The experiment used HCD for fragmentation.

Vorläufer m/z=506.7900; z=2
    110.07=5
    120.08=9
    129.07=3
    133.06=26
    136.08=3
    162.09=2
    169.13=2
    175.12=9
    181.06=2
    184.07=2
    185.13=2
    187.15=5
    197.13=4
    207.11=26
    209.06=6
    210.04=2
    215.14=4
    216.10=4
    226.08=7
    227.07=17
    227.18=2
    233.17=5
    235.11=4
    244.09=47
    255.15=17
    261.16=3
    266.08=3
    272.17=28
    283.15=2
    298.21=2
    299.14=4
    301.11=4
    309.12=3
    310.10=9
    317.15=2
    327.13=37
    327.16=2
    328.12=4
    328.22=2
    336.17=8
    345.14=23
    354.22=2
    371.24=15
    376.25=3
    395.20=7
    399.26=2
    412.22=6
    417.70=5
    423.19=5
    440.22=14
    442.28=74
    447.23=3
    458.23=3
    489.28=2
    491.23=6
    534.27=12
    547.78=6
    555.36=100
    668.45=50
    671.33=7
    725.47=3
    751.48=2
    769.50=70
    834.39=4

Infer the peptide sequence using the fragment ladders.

The precursor at m/z 506.7900, charge 2+, has a neutral mass of 1011.565 Da.

y series, read from the C-terminus, starting from water plus a proton (19.018):
y1 175.12: +156.10 = R
y2 272.17: +97.05 = P
y3 371.24: +99.07 = V
y4 442.28: +71.04 = A
y5 555.36: +113.08 = L/I
y6 668.45: +113.09 = L/I
y7 769.50: +101.05 = T
Taking the last y ion from MH+ leaves 243.07 = possibly D + Q, or E + N (order not shown)

Take a proton (1.007) as the start and read the b series from the N-terminus:
b2 244.09: +243.08 = possibly D + Q, or E + N, or G + W (order not shown)
b3 345.14: +101.05 = T
b4 458.23: +113.09 = L/I

Reading, N- to C-terminus: <gap 243.08>TLLAVPR (unresolved stretches are given as masses). Any L could be I.

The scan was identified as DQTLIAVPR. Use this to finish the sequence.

DQ weighs 243.086, for the gap of 243.08.
Peptide mass: 1011.571 Da (calculated).

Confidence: 90%
Annotated peaks: int VP-28 (169.13), y1 (175.12), int IA (185.13), int TL-28 (187.15), int VP (197.13), int TL (215.14), a2 (216.10), b2-18 (226.08), b2-17 (227.07), int LI (227.18), b2 (244.09), y2-17 (255.15), y2 (272.17), int LIA (298.21), a3 (317.15), b3-18 (327.13), b3-17 (328.12), int TLI (328.22), b3 (345.14), y3-17 (354.22), y3 (371.24), y7-18(2+) (376.25), int TLIA (399.26), b4-18 (440.22), y4 (442.28), b4 (458.23), y5 (555.36), y6 (668.45), y7-18 (751.48), y7 (769.50)